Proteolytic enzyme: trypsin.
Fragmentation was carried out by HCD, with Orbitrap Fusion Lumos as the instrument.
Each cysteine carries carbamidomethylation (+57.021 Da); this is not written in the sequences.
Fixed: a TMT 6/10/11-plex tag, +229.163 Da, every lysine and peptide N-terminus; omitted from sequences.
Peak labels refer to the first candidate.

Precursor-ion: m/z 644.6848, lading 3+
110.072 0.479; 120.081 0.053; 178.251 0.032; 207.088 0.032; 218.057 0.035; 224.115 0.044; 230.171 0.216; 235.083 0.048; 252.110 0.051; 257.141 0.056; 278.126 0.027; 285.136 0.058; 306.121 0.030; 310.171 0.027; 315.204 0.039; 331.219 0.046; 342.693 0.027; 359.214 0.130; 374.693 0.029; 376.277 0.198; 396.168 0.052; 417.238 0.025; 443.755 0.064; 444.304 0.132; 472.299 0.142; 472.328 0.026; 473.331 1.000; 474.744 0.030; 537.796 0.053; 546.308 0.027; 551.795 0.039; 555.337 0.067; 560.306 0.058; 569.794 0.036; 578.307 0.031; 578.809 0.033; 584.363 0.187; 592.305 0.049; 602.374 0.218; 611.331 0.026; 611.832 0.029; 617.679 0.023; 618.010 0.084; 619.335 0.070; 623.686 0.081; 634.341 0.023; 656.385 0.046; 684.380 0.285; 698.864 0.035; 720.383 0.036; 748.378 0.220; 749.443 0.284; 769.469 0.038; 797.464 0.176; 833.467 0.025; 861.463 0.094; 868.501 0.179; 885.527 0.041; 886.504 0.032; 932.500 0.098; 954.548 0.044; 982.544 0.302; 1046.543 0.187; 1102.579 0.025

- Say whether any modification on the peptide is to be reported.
  Yes (oxidation on M3).

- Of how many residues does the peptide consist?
  Its length is 12 residues.

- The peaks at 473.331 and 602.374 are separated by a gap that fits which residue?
  Gap: 129.043 | Match: glutamate (E) | Residue mass: 129.043

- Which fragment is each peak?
  376.28 = y1 +K; 473.33 = y2 +P; 602.37 = y3 +E; 749.44 = y4 +F; 886.50 = y5 +H; 443.76 = y5++; 359.21 = b1 +E; 472.30 = b2 +I; 619.34 = b3 +M[Oxidation]; 748.38 = b4 +E; 861.46 = b5 +I; 932.50 = b6 +A; 1046.54 = b7 +N; 592.31 = b8++ +H; 584.36 = y3-H2O; 982.54 = y6-H2O; 555.34 = b3-CH4SO; 684.38 = b4-CH4SO; 797.46 = b5-CH4SO; 868.50 = b6-CH4SO; 331.22 = a1; 444.30 = a2; 720.38 = a4; 833.47 = a5; 224.12 = internal NH-CO; 252.11 = internal NH; 257.14 = internal HF-CO; 285.14 = internal HF; 110.07 = Imm-H; 120.08 = Imm-F; 230.17 = intact tag

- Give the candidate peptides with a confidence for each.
  EIM[Oxidation]EIANHFEPK
Posterior probability: 99%

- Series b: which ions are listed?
  b1, b2, b3, b4, b5, b6, b7 and b8.

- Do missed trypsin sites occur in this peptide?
  The peptide contains none.